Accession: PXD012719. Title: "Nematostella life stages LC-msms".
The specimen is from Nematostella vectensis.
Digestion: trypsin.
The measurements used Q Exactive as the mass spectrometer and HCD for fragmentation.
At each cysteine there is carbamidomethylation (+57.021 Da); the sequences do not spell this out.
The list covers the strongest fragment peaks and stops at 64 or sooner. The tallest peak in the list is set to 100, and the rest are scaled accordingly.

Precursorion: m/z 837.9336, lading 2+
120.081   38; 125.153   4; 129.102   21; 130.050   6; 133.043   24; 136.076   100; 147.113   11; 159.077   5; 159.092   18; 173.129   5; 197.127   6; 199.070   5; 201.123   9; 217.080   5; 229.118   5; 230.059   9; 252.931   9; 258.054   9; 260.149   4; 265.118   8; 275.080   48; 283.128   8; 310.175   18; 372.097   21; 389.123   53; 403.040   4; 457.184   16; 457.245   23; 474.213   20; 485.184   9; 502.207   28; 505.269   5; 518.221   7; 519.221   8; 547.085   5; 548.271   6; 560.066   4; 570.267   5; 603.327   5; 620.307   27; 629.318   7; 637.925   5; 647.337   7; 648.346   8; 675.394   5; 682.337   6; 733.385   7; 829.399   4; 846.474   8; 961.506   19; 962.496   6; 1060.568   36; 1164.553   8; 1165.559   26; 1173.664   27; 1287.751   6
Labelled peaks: 147.113 [y1+]; 310.175 [y2+]; 457.245 [y3+]; 620.307 [y4+]; 733.385 [y5+]; 846.474 [y6+]; 961.506 [y7+]; 1060.568 [y8+]; 1173.664 [y9+]; 275.080 [b2+]; 389.123 [b3+]; 502.207 [b4+]; 129.102 [y1-H2O+]; 258.054 [b2-NH3+]; 372.097 [b3-NH3+]; 485.184 [b4-NH3+]; 133.043 [a1+]; 474.213 [a4+]; 201.123 [int. DL-CO]; 229.118 [int. DL]; 505.269 [int. DLIY]; 120.081 [imm F]; 136.076 [imm Y]
Putative IDs:
1. CNNLLVDLIYFYK, near certain
Modifications: only the fixed ones
Elemental formula: C79H119N17O21S
Calculated monoisotopic mass: 1673.8487 Da
Mass error: +2.3 ppm
Intensity explained: 70%
Cleavages seen: 11 of 12
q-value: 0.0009